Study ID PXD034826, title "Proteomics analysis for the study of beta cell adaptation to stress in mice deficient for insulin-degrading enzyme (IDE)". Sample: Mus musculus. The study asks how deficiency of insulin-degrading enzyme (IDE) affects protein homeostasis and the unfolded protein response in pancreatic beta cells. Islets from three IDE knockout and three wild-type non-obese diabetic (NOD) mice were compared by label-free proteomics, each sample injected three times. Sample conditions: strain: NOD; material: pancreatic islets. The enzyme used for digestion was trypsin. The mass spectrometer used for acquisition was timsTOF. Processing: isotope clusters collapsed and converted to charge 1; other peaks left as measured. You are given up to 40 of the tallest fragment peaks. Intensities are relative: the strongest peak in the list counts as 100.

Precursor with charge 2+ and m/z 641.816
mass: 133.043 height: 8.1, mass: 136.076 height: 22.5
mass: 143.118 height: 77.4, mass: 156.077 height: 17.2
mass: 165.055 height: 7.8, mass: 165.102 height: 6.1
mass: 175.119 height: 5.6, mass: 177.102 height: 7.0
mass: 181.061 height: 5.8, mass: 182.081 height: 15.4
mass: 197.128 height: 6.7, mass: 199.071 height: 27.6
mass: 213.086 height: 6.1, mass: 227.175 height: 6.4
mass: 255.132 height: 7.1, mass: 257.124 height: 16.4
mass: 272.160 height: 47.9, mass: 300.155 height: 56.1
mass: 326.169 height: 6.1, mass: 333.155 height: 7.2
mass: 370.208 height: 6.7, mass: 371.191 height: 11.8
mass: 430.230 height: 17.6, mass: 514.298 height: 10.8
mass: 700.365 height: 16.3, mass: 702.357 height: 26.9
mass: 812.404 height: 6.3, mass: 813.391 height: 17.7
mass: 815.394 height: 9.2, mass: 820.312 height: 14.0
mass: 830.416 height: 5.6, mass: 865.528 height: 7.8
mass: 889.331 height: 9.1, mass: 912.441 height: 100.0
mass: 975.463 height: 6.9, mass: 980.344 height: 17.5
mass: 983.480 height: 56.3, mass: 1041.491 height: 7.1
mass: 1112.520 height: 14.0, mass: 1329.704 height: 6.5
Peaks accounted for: 143.12: a(1), 175.12: y(1), 213.09: int PD, 272.16: a(2), 300.16: b(2), 371.19: b(3), 514.30: y(4), 700.37: y(6), 815.39: y(7), 912.44: y(8), 983.48: y(9), 1112.52: y(10)
Top hit: (cam)-LEAPDADELPR
P(correct): 0.75
Neutral mass: 1281.617 Da